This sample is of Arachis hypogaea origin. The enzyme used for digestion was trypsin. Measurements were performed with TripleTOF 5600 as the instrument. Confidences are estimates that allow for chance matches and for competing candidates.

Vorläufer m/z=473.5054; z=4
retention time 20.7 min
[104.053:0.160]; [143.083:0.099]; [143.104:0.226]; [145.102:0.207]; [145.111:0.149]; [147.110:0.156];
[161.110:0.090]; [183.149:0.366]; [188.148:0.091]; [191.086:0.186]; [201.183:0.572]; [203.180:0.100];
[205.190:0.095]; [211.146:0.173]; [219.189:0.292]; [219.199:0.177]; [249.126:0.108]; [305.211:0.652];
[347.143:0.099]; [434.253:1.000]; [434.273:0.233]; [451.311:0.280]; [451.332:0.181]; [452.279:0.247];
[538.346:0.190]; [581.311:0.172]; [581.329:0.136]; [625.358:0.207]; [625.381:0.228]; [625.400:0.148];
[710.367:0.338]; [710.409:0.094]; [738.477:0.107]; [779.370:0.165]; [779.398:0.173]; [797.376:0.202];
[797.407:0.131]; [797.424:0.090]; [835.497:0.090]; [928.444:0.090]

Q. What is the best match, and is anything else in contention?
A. [iTRAQ8plex]-EFESMQPLSSK[iTRAQ8plex] (99%)

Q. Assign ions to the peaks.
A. 451.311: y1, 538.346: y2, 625.381: y3, 738.477: y4, 835.497: y5, 434.253: b1, 581.329: b2, 710.367: b3, 797.407: b4, 928.444: b5, 779.398: b4-H2O, 347.143: internal SMQ, 104.053: imm M, 305.211: intact tag

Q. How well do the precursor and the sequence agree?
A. The m/z should be 473.5077 in theory, so the error is -4.9 ppm.

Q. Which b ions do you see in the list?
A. b1, b2, b3, b4 and b5.